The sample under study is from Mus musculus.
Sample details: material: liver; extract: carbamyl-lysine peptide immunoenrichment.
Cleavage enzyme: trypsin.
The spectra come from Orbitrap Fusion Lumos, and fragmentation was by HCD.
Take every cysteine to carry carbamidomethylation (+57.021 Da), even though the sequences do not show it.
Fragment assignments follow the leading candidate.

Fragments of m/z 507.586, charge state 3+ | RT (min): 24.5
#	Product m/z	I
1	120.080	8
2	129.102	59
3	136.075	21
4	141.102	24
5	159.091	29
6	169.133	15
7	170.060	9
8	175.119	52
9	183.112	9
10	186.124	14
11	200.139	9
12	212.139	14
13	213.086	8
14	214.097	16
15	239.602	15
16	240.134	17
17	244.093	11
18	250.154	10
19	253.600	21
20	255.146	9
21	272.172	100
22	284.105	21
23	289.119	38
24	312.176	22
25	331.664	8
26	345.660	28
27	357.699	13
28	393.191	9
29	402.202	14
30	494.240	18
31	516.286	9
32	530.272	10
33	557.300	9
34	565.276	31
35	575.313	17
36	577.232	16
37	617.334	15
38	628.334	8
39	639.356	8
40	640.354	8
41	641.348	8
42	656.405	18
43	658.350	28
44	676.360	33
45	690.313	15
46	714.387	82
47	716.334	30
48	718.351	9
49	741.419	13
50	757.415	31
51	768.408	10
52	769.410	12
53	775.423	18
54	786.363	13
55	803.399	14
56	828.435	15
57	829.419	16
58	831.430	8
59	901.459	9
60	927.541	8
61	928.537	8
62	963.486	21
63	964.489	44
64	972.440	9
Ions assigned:
175.119 y1
272.172 y2
718.351 y6
831.430 y7
253.600 b4++
577.232 b5
289.119 b5++
690.313 b6
345.660 b6++
803.399 b7
402.202 b7++
255.146 y2-NH3
136.075 immonium Y
Likeliest peptide: HACHALLYAPDPR
Confidence: 99%
Formula: C67H101N21O18S
Share of listed intensity explained: 28%
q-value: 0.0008
Protein match: U8 snoRNA-decapping enzyme (Nudt16, Q6P3D0)
Precursor neutral mass: 1519.736 Da
Order not fixed by the main ion series: H1-H4, Y8-D11
Looks chimeric with: LNEAKPSTIATSMR (3+), giving y3 393.191, y4 494.240, y5 565.276, y9 963.486